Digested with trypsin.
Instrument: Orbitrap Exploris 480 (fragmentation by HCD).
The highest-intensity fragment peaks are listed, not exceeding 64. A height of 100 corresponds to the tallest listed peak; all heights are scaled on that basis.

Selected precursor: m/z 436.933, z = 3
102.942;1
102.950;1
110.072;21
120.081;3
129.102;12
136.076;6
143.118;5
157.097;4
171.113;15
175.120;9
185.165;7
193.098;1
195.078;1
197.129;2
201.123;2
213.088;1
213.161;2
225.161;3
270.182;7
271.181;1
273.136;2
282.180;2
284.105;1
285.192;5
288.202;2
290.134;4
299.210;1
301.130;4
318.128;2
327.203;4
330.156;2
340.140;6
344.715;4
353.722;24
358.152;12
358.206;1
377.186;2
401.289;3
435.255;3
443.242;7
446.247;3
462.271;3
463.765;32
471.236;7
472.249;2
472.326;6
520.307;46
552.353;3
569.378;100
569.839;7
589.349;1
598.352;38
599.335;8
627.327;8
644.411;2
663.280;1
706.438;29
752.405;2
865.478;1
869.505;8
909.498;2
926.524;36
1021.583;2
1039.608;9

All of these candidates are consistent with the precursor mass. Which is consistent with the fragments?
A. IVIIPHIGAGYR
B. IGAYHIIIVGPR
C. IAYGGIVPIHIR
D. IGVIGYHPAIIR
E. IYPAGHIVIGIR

IGVIGYHPAIIR, candidate D.

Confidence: 99%
Identified fragments:
m/z 569.378: y5
m/z 520.307: y9(2+)
m/z 598.352: y11(2+)
m/z 926.524: y8
m/z 463.765: y8(2+)
m/z 706.438: y6
m/z 353.722: y6(2+)
m/z 110.072: H immonium
m/z 171.113: b2
m/z 129.102: internal GV-CO
m/z 358.152: internal GYH
m/z 1039.608: y9
m/z 175.120: y1
m/z 869.505: y7
m/z 569.839: y10(2+)
m/z 270.182: b3
m/z 185.165: internal VI-CO
m/z 471.236: internal IGYH
m/z 136.076: Y immonium
m/z 472.326: y4
m/z 285.192: y5(2+)
m/z 143.118: a2
m/z 327.203: internal GVIG
m/z 157.097: internal GV
m/z 301.130: internal YH
m/z 552.353: y5-NH3
m/z 435.255: y7(2+)
m/z 401.289: y3
m/z 273.136: internal YH-CO
m/z 288.202: y2
m/z 282.180: internal PAI
m/z 213.161: internal VI
m/z 909.498: y8-NH3
m/z 1021.583: b10